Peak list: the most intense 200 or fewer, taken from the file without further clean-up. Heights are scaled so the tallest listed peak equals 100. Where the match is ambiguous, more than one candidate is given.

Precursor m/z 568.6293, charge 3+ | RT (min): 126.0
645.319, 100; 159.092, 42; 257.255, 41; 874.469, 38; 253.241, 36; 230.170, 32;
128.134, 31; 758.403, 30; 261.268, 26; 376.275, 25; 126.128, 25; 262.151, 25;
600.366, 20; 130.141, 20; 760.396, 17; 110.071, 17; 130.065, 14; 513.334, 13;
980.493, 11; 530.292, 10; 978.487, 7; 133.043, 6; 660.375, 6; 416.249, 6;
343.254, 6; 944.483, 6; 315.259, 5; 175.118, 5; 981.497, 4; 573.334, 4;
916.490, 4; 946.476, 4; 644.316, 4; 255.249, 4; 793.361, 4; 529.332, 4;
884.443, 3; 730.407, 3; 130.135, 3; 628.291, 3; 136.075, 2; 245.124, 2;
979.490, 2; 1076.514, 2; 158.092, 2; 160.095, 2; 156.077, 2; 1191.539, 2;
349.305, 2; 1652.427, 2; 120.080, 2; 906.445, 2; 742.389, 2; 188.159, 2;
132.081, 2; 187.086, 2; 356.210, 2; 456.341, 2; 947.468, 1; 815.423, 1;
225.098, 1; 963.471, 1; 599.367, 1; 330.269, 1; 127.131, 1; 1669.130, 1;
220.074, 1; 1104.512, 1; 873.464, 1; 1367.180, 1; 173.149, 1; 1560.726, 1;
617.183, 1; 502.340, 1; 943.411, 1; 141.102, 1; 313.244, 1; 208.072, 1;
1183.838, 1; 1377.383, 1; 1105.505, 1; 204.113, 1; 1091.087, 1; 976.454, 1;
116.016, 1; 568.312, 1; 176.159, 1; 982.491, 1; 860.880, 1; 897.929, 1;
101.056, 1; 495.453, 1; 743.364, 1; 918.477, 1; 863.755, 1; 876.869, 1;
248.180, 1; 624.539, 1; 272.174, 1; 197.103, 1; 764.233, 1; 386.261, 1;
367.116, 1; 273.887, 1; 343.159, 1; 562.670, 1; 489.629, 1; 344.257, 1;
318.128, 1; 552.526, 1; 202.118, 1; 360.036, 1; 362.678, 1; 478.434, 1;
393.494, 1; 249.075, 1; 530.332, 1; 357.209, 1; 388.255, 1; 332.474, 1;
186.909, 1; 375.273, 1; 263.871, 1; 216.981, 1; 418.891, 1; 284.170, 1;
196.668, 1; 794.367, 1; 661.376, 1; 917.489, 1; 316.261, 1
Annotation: {"645.32": "b(3)", "159.09": "W immonium", "230.17": "cleaved tag", "128.13": "reporter ion", "758.40": "b(4)", "376.28": "y(1)", "126.13": "reporter ion", "600.37": "y(3)", "130.14": "reporter ion", "760.40": "y(4)", "110.07": "H immonium", "513.33": "y(2)", "530.29": "b(2)", "133.04": "C(cam) immonium", "416.25": "b(1)", "944.48": "b(5)", "916.49": "a(5)", "946.48": "y(5)", "730.41": "a(4)", "130.14": "reporter ion", "628.29": "b(3)-NH3", "1076.51": "a(6)", "160.10": "W immonium 13C", "1191.54": "b(7)", "742.39": "y(4)-H2O", "225.10": "int(SH)", "127.13": "reporter ion", "1104.51": "b(6)", "743.36": "y(4)-NH3", "197.10": "int(SH-CO)", "343.16": "int(NDL)", "388.26": "a(1)", "917.49": "a(5) 13C"}
Peptide: [TMT6plex]-WNDLWC[Carbamidomethyl]SHK[TMT6plex], probability 99%
Elemental formula: C72[13C]8H116N18[15N]2O19S; Precursor error: +0.3 ppm; Share of listed intensity explained: 57%; Bond coverage: 8 of 8; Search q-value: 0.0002; Protein's organism: Mytilus galloprovincialis; Observed mass: 1702.866 Da; Stretches of unproven order: none

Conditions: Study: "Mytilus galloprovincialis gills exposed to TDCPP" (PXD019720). Organism(s): Mytilus galloprovincialis. Recorded for this sample: run type: fraction series; material: gills; mixed conditions: control, solvent control (acetone) and TDCPP 10 µg/L at 7 and 28 days; extract: high pH reversed-phase peptide fraction; fraction: fraction 7. Digestion of the proteins employed trypsin. Instrument | LTQ Orbitrap Elite.